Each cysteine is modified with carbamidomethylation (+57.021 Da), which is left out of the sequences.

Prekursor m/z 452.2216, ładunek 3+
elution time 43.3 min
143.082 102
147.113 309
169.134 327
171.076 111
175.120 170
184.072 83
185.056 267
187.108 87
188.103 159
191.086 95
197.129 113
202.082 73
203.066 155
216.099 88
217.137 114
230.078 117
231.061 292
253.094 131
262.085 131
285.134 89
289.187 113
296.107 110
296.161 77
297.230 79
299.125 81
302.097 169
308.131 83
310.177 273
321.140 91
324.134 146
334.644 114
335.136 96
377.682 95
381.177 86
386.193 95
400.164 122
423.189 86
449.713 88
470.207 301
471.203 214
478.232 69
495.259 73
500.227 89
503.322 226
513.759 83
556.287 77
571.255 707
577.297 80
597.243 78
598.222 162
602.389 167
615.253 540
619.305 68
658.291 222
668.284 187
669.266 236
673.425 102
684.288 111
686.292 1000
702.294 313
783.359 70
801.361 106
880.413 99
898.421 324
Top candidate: NDVKPVMTCYK
Conf.: 0.99
Other candidates: none found
Modifications: only the fixed ones | Formula: C58H95N15O18S2 | Calculated mass: 1353.6421 Da | Bond coverage: 9 of 10 | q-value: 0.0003 | Order not shown by the fragments: N1-D2
Assignments:
y1	147.113
a2	202.082
b2	230.078
y2	310.177
y7^2	449.713
y3	470.207
y8^2	513.759
y4	571.255
y5-H2O	684.288
y5	702.294
y6-H2O	783.359
y6	801.361
y7-H2O	880.413
y7	898.421

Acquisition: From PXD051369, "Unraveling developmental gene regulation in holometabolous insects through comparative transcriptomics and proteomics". Taxon: Bombyx mori. Proteolytic enzyme: trypsin. Fragmentation was carried out by HCD, with Orbitrap Exploris 480 as the instrument.